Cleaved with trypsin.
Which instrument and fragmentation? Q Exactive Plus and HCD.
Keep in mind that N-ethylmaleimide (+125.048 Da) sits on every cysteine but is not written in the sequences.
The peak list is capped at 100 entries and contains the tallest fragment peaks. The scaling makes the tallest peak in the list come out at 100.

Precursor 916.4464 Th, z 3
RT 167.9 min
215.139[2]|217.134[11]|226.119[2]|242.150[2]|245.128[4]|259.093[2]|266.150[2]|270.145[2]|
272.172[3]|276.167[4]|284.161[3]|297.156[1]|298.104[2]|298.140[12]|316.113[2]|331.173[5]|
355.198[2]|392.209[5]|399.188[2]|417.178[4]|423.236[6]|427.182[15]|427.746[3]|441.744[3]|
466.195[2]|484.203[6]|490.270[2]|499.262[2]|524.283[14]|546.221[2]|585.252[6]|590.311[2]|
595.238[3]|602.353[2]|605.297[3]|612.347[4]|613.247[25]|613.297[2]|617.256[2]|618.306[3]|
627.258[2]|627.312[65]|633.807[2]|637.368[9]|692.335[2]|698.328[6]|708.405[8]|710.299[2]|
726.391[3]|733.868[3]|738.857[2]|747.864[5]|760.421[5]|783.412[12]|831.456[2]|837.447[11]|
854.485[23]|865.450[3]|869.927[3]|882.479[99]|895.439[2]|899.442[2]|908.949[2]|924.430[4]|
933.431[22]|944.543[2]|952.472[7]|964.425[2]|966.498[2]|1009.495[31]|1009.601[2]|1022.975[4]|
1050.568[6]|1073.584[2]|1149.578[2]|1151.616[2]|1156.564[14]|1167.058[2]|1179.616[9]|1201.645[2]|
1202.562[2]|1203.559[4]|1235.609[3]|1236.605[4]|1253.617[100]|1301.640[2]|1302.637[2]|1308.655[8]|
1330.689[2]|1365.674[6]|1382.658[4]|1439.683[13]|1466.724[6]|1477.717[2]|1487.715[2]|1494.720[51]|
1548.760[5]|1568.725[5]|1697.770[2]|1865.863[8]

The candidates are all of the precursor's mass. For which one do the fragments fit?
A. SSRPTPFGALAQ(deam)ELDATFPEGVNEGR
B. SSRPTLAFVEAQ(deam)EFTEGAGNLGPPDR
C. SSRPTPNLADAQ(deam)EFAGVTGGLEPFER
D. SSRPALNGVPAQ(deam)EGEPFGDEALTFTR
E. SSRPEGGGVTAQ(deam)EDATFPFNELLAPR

(D)
Ion matches (b and y): 1 for A, 1 for B, 2 for C, 34 for D and 2 for E.

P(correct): 99%
Ion assignments:
int(LT)	215.14
int(PF-CO)	217.13
int(PF)	245.13
int(Q(deam)E)	259.09
y2	276.17
int(Q(deam)EG-H2O)	298.10
int(PAQ(deam))	298.14
int(Q(deam)EG)	316.11
b3	331.17
b8++	392.21
int(PFGD)	417.18
y3	423.24
int(PAQ(deam)E)	427.18
b9++	441.74
int(PAQ(deam)EG)	484.20
b10++	490.27
b5	499.26
y4	524.28
int(PFGDE)	546.22
b12++	590.31
b6	612.35
int(PAQ(deam)EGE)	613.25
int(PFGDEA)	617.26
y11-H2O++	618.31
y11++	627.31
y5	637.37
y6	708.41
b7	726.39
b15-H2O++	738.86
b15++	747.86
b8	783.41
y7	837.45
a9	854.49
b9-NH3	865.45
b17++	869.93
b9	882.48
y17-H2O++	924.43
y17++	933.43
y8	952.47
y9	1009.50
b11	1050.57
a12	1151.62
y10	1156.56
b12	1179.62
y11-H2O	1235.61
y11	1253.62
b13	1308.66
b14	1365.67
y12	1382.66
y13	1439.68
a15	1466.72
b15	1494.72
y14	1568.73
y15	1697.77
y17	1865.86